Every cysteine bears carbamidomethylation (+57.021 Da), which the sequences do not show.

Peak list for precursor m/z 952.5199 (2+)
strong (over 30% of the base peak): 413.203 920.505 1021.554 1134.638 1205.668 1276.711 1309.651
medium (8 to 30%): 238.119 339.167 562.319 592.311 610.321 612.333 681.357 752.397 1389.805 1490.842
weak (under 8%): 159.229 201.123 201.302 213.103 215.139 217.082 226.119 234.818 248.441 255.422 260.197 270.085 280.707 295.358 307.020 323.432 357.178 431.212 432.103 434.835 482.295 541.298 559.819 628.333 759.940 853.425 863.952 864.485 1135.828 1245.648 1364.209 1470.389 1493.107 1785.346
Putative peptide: ASPSATLAALTGSTISNTLK
Confidence: very likely
PTMs: none
Bond coverage: 9 of 19
Species: Mus musculus
Peak annotations:
201.123  internal-IS
215.139  internal-TL
238.119  b3-H2O+
260.197  y2+
357.178  internal-PSAT
541.298  internal-PSATLA
562.319  y5+
610.321  b7-H2O+
628.333  b7+
681.357  b8-H2O+
752.397  b9-H2O+
864.485  y18-H2O++
920.505  y9+
1021.554  y10+
1134.638  y11+
1205.668  y12+
1276.711  y13+
1389.805  y14+
1490.842  y15+

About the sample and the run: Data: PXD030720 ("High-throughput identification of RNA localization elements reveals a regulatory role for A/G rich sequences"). The specimen is from Mus musculus. Conditions of this sample: material: RNA pull-down eluate from differentiated neuronal cell lysate; extract: desthiobiotinylated RNA affinity purification. Proteins were cut into peptides with trypsin. Mass spectrometer used: Q Exactive HF. The peak lists were processed by MaxQuant, which moves fragments of known charge to their 1+ m/z.